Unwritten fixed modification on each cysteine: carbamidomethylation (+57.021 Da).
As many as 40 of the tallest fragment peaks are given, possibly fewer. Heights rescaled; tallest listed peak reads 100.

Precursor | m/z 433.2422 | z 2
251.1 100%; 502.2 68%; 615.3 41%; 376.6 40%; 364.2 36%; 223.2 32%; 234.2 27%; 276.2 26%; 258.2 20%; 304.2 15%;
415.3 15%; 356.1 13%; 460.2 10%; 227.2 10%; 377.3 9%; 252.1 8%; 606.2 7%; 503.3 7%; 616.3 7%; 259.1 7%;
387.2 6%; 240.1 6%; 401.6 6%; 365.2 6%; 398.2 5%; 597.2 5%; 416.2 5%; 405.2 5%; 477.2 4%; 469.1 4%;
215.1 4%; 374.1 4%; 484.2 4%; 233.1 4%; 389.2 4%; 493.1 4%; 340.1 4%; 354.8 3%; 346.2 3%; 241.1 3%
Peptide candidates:
  LHIPEEK (prob. 0.95)
Modifications: none; Theoretical neutral mass: 864.4705 Da; Precursor error: -0.8 ppm; Cleavages seen: 5 of 6; Observed mass: 864.470 Da
Ions assigned: y2 (276.2), y3 (405.2), y4 (502.2), y5 (615.3), y6++ (376.6), b2 (251.1), b3 (364.2), y2-H2O (258.2), y3-H2O (387.2), y4-H2O (484.2), y5-H2O (597.2), b2-H2O (233.1), b3-H2O (346.2), a2 (223.2), b3 isotope (365.2), y4 isotope (503.3), y5 isotope (616.3)

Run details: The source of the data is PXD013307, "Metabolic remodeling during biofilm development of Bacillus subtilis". Taxonomy: Bacillus subtilis subsp. subtilis NCIB 3610 = ATCC 6051 = DSM 10. Recorded for this sample: strain: NCIB 3610; material: pellicle biofilm cells; time: 28 h. The proteins had been digested by trypsin. Method used for fragmentation: HCD. Low-resolution MS/MS; allow 0.5 m/z on fragment masses.